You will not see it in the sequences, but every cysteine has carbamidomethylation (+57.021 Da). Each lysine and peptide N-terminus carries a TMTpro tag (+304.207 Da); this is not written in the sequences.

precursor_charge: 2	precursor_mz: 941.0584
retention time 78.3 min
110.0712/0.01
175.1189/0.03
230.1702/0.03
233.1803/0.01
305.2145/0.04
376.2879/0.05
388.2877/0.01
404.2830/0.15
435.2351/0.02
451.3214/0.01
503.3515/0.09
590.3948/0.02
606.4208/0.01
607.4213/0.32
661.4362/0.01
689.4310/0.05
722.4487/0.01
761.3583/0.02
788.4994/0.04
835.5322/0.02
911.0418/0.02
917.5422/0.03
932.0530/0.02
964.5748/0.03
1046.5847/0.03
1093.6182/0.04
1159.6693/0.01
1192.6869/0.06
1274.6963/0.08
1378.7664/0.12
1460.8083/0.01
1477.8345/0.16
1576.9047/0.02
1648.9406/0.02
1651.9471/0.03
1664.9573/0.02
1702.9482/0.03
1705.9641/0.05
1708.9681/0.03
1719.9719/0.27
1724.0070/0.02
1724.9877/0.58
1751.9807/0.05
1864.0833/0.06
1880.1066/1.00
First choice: VVWVEELDKR
How sure: low
Could also be: VVWVEEIDKR [low]
Neutral mass: 1880.102 Da
Annotation, assuming the first: 175.1189 is y1, 305.2145 is cleaved tag, 376.2879 is a1, 404.2830 is b1, 503.3515 is b2, 590.3948 is y2-17, 607.4213 is y2, 661.4362 is a3, 689.4310 is b3, 722.4487 is y3, 788.4994 is b4, 835.5322 is y4, 917.5422 is b5, 932.0530 is precursor-18(2+), 964.5748 is y5, 1046.5847 is b6, 1093.6182 is y6, 1159.6693 is b7, 1192.6869 is y7, 1274.6963 is b8, 1378.7664 is y8, 1460.8083 is y9-17, 1477.8345 is y9

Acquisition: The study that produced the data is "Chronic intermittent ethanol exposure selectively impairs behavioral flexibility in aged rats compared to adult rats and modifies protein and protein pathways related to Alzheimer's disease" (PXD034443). The sample is from Rattus norvegicus. Sample conditions: material: hippocampus; time: young adult (8 weeks old at start); tmt mix: ethanol gavage and water gavage rats; fraction: 6. Proteins were cut into peptides with trypsin. Mass spectrometer used: Q Exactive HF.